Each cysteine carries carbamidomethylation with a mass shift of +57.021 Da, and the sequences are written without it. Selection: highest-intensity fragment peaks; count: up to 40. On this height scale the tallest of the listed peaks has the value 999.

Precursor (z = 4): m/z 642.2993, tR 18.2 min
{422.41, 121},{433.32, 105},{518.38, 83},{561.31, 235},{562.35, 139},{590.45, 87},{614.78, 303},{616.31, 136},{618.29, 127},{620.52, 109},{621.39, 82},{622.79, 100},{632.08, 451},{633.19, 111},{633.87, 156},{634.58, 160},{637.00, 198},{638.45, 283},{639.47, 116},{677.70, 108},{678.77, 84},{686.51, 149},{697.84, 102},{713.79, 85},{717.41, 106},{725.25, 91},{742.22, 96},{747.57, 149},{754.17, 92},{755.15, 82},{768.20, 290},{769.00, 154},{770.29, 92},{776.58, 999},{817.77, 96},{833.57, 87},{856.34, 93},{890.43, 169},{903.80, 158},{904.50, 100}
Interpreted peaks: 433.32 (y3 +SK[+43.0058]R) | 561.31 (y4 +Q) | 632.08 (y5 +A) | 614.78 (y16³⁺) | 725.25 (b7) | 686.51 (b13²⁺) | 856.34 (b8 or y15²⁺) | 633.19 (y5 13C)
Match: HQGVM[+15.9949]VGMGQKDSYVGDEAQSK[+43.0058]R
Estimated confidence: 35%
Not ruled out: HQGVM[+15.9949]VGMGQK[+43.0058]DSYVGDEAQSKR [35%]; HQGVMVGM[+15.9949]GQKDSYVGDEAQSK[+43.0058]R [15%]

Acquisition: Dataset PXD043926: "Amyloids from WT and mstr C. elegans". In terms of species, the sample is from Caenorhabditis elegans. Conditions of this sample: strain: N2; genotype: wild type; material: whole worms; time: young adult; extract: amyloid enrichment (water-recovered, NaCl-precipitated insoluble fraction). The protein sample was treated with trypsin for digestion. How were the spectra acquired? On Orbitrap Fusion Lumos, using HCD. Fragment masses are of low resolution, good to about 0.5 m/z.